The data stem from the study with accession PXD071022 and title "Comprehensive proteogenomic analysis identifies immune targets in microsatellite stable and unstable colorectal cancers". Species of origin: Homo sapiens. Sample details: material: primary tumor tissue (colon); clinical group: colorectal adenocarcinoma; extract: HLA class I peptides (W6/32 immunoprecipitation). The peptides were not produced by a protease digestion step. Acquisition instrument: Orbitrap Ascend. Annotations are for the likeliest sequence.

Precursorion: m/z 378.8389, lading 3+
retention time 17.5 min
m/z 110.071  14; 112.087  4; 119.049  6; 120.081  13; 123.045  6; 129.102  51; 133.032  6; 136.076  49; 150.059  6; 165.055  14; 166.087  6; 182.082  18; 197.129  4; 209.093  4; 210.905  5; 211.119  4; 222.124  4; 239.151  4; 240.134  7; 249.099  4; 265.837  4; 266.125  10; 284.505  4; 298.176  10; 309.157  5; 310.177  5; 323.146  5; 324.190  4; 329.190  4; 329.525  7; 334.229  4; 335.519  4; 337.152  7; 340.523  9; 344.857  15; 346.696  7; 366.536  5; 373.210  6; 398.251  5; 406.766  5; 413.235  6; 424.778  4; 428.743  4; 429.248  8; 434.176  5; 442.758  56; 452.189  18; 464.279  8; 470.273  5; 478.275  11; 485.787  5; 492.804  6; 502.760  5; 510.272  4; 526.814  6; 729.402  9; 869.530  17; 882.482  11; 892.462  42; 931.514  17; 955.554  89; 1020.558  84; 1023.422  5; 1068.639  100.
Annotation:
y1 +Y	182.082
y2 +K	310.177
b2 +HQ	266.125
b3 +G	323.146
b4 +E	452.189
b2-NH3	249.099
b4-H2O	434.176
imm(H)	110.071
imm(Y)	136.076
Putative peptide: HQGEMNQKY, 0.90
Mods: none
Chemical formula: C47H71N15O16S
Precursor mass error: +2.2 ppm
Share of listed intensity explained: 15%
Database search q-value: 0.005
Protein match: Intraflagellar transport protein 74 homolog (IFT74, Q96LB3)
Species: Homo sapiens